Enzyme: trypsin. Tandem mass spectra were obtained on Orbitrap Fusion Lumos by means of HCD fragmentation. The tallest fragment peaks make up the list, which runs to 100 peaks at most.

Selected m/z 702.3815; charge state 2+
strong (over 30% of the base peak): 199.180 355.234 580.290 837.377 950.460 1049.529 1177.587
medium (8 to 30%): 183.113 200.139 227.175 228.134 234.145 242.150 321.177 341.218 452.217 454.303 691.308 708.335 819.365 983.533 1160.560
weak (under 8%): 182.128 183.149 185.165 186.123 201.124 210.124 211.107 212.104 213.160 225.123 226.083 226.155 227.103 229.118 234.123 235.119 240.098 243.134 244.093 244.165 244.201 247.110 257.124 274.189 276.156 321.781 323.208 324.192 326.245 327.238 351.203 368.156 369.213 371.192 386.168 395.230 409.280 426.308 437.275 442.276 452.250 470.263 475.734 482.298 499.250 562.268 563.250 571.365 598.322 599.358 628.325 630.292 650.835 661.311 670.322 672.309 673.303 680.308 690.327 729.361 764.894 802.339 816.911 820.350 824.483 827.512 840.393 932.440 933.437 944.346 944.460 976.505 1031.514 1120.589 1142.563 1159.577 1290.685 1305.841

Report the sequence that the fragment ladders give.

For precursor m/z 702.3815 and charge 2+: neutral mass 1402.748 Da.

Here is the y series, read from the C-terminus and starting from water plus a proton (19.018):
y2 234.145: +215.127 = a gap (could be K + S, in either order)
y3 321.177: +87.032 = S
y4 452.217: +131.040 = M
y6 708.335: +256.118 = a gap consistent with Q + Q
y7 837.377: +129.042 = E
y8 950.460: +113.083 = L/I
y9 1049.529: +99.069 = V
y10 1177.587: +128.058 = Q
From: last y ion; to: whole peptide (MH+); difference: 226.17 = a gap consistent with L/I + L/I

Start at 1.007 (a proton) and follow the b series from the N-terminus:
b2 227.175: +226.168 = a gap consistent with L/I + L/I
b3 355.234: +128.059 = Q
b4 454.303: +99.069 = V
b(n) 824.483: +370.180 = a stretch of undetermined residues

b 824.483 plus y 708.335 differs from the neutral mass plus two protons by 128.06 = Q
b 824.483 plus y 452.217 differs from the neutral mass plus two protons by 128.06 = Q

Result: <226.168>QVLEQQMS<215.127>, incomplete where a mass is shown. I and L are not distinguished.

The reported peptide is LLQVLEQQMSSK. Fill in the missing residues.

226.168: LL, 226.168 by calculation
215.127: SK, 215.127 by calculation
Whole peptide: calculated 1402.749 Da, measured 1402.748.

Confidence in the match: 0.99
Annotated peaks:
internal-VL-CO: 185.165
a2: 199.180
internal-QV-CO: 200.139
internal-VL: 213.160
internal-LE-H2O: 225.123
b2: 227.175
internal-QV: 228.134
y2: 234.145
internal-LQ: 242.150
internal-LE: 243.134
internal-QQ: 257.124
y3: 321.177
a3: 327.238
internal-LQV: 341.218
b3: 355.234
internal-EQQ-H2O: 368.156
internal-LEQ: 371.192
internal-EQQ: 386.168
a4: 426.308
b4-NH3: 437.275
y4: 452.217
b4: 454.303
internal-QVLE: 470.263
y8++: 475.734
internal-LEQQ: 499.250
y5-H2O: 562.268
y5-NH3: 563.250
y10-H2O++: 580.290
y6-H2O: 690.327
y6-NH3: 691.308
y6: 708.335
y7-H2O: 819.365
y7-NH3: 820.350
b7: 824.483
y7: 837.377
y8-NH3: 933.437
y8: 950.460
y9-H2O: 1031.514
y9: 1049.529
y10-H2O: 1159.577
y10-NH3: 1160.560
y10: 1177.587